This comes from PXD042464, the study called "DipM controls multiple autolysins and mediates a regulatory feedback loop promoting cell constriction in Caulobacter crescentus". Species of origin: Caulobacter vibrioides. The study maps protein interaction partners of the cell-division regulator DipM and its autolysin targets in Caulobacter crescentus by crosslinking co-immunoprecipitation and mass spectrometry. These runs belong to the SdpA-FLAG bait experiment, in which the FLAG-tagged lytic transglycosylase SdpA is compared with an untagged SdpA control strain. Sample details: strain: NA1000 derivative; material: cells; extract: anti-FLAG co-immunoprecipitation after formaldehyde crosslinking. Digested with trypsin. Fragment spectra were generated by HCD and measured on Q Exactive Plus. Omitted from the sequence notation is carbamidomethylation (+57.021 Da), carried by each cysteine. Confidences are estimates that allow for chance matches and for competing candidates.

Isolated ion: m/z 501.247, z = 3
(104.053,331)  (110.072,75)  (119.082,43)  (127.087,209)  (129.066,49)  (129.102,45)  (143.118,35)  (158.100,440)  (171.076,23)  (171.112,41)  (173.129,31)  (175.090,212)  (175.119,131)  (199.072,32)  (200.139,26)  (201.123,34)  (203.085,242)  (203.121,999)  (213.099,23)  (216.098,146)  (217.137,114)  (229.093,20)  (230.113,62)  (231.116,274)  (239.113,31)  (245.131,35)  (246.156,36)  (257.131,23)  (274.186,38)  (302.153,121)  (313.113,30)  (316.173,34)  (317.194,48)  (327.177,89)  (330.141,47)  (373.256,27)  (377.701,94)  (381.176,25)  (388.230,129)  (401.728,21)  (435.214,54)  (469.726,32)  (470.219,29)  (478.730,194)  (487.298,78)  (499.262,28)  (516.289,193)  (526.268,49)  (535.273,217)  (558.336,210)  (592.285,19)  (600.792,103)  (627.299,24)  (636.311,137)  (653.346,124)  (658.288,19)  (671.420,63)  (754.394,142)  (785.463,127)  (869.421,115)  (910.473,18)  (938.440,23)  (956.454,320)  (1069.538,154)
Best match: MVAMLSDTHQAAAR
Conf.: 99%
Alternative assignments: -
Share of listed intensity explained: 73%
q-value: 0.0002
Protein match: Soluble lytic murein transglycosylase SdpA (sdpA, A0A0H3C7P1)
Residues: 225-238
Protein's organism: Caulobacter vibrioides
Measured neutral mass: 1500.719 Da
Termini: one end was not made by the enzyme
Marked peaks:
104.053,imm(M)
110.072,imm(H)
143.118,int. VA-CO
171.112,int. VA
173.129,int. LS-CO
175.090,int. AM-CO
175.119,y1
201.123,int. LS
203.085,int. AM
203.121,a2
217.137,int. ML-CO
231.116,b2
239.113,int. TH
245.131,int. ML
246.156,y2
302.153,b3
317.194,y3
327.177,y6++
377.701,y7++
388.230,y4
435.214,y8++
469.726,y9-H2O++
470.219,y9-NH3++
478.730,y9++
499.262,y5-NH3
516.289,y5
526.268,y10-H2O++
535.273,y10++
592.285,y11-NH3++
600.792,y11++
627.299,y12-H2O++
636.311,y12++
653.346,y6
754.394,y7
869.421,y8
938.440,y9-H2O
956.454,y9
1069.538,y10